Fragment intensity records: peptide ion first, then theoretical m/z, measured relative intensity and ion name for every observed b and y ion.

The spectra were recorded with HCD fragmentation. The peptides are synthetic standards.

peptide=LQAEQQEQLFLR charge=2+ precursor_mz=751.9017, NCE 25
175.119 18 y1
242.150 85 b2
288.203 19 y2
313.187 29 b3
435.271 32 y3
442.230 15 b4
531.291 5 y8^2
548.355 17 y4
570.288 8 b5
595.812 2 y9^2
631.330 10 y10^2
676.414 18 y5
695.360 13 y11^2
698.347 7 b6
805.457 29 y6
827.389 6 b7
933.515 31 y7
955.448 4 b8
1061.574 35 y8
1068.532 7 b9
1190.616 31 y9
1215.600 4 b10
1261.654 100 y10
1328.684 2 b11

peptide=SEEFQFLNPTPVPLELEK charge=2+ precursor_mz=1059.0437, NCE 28
147.113 4 y1
217.082 9 b2
276.155 2 y2
346.124 22 b3
389.239 10 y3
493.193 13 b4
518.282 7 y4
621.251 16 b5
631.366 1 y5
728.419 71 y6
768.320 22 b6
812.951 1 y14^2
827.487 1 y7
881.404 16 b7
924.540 32 y8
995.447 12 b8
1025.588 8 y9
1092.500 1 b9
1122.641 100 y10
1193.547 2 b10
1236.683 43 y11
1349.767 15 y12
1389.668 2 b12
1496.836 9 y13

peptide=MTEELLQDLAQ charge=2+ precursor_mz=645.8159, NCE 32
147.076 100 y1
218.114 47 y2
233.095 7 b2
331.198 3 y3
362.138 4 b3
446.225 5 y4
491.181 18 b4
574.283 4 y5
604.265 22 b5
687.367 4 y6
717.349 15 b6
845.407 4 b7
960.434 23 b8

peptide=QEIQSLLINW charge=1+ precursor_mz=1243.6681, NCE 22
258.108 1 b2
319.140 3 y2
371.193 7 b3
432.224 2 y3
499.251 10 b4
545.308 3 y4
586.283 9 b5
658.392 5 y5
699.367 32 b6
745.424 7 y6
812.451 91 b7
873.483 11 y7
925.535 100 b8
986.567 5 y8
1039.578 38 b9
1115.609 1 y9

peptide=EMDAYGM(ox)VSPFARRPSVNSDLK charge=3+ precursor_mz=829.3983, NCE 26
147.113 22 y1
260.197 85 y2
261.090 6 b2
376.117 8 b3
447.154 6 b4
610.218 3 b5
743.910 5 y13^2
787.426 6 y14^2
814.371 5 b14^2
836.960 8 y15^2
859.452 3 y8
910.478 7 y16^2
938.989 41 y17^2
1020.520 28 y18^2
1056.039 17 y19^2
1113.552 35 y20^2
1113.999 100 b20^2
1170.541 16 b21^2
1179.073 2 y21^2

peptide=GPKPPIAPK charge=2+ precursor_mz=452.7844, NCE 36
147.113 20 y1
155.081 27 b2
239.145 4 b5^2
244.166 68 y2
263.173 1 y5^2
283.176 12 b3
311.700 4 y6^2
315.203 18 y3
380.229 20 b4
428.287 2 y4
477.282 2 b5
525.340 19 y5
590.366 9 b6
622.392 100 y6
661.403 27 b7
750.487 9 y7

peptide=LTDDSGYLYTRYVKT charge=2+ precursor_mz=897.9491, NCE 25
215.139 24 b2
248.160 100 y2
330.166 7 b3
347.229 10 y3
445.193 28 b4
510.292 10 y4
532.225 11 b5
589.246 7 b6
632.340 4 y10^2
643.307 21 b11^2
666.393 15 y5
675.856 65 y11^2
724.838 40 b12^2
733.370 46 y12^2
752.310 30 b7
767.441 41 y6
774.372 39 b13^2
790.883 46 y13^2
838.420 82 b14^2
841.407 47 y14^2
865.394 18 b8
930.504 67 y7
1028.457 7 b9
1043.588 53 y8
1206.652 21 y9
1263.673 32 y10
1285.606 12 b11
1350.705 28 y11
1448.669 19 b12
1465.732 9 y12
1547.738 90 b13
1580.759 18 y13

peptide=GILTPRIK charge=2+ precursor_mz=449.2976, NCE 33
147.113 17 y1
171.113 22 b2
257.179 7 y4^2
260.197 3 y2
284.197 8 b3
307.703 5 y5^2
364.245 6 y6^2
416.298 3 y3
513.351 88 y4
614.398 66 y5
638.398 1 b6
727.482 100 y6

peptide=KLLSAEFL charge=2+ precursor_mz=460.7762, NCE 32
132.102 100 y1
242.186 6 b2
279.170 58 y2
355.270 16 b3
442.302 5 b4
513.340 21 b5
642.382 92 b6
789.451 43 b7

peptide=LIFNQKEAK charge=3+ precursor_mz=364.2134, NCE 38
147.113 70 y1
218.150 100 y2
227.175 14 b2
238.147 1 y4^2
302.177 1 y5^2
347.193 49 y3
359.198 14 y6^2
432.732 7 y7^2
475.287 56 y4
603.346 18 y5
717.389 35 y6
864.457 11 y7